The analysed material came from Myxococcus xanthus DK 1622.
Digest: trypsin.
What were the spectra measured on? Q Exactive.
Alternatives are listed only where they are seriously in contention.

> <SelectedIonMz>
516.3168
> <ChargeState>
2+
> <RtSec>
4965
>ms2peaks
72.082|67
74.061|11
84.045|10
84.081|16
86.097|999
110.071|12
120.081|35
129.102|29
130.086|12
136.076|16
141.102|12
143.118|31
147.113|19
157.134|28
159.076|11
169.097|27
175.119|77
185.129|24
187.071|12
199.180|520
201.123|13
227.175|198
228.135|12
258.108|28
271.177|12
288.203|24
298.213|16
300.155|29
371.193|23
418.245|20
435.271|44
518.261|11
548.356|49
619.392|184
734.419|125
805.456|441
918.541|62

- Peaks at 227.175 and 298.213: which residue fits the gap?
  That is a gap of 71.038, so it matches alanine (A) (residue mass 71.037).

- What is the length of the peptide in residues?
  It has 9 residues.

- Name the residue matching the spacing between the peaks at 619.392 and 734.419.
  Spacing 115.027 -> aspartate (D), residue mass 115.027.

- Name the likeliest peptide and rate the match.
  LLADALFLR
Reliability: 99%
Not ruled out: nothing close

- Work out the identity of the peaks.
  imm. L/I 86.097 | imm. F 120.081 | internal LA-CO 157.134 | internal AD-CO 159.076 | y1 175.119 | internal LA 185.129 | internal AD 187.071 | a2 199.180 | b2 227.175 | internal ADA 258.108 | y2-NH3 271.177 | y2 288.203 | b3 298.213 | internal LAD 300.155 | internal LADA 371.193 | y3-NH3 418.245 | y3 435.271 | y4 548.356 | y5 619.392 | y6 734.419 | y7 805.456 | y8 918.541

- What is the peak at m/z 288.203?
  Peak m/z 288.203 -> y2: the last 2 residues (LR), charge 1+.

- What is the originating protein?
  Peptidase M1 membrane alanine aminopeptidase domain-containing protein (MXAN_3159, Q1D7L1), residues 265 to 273.

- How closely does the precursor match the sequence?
  That is an error of +1.5 ppm, since the calculated m/z is 516.3160.

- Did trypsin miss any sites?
  Zero.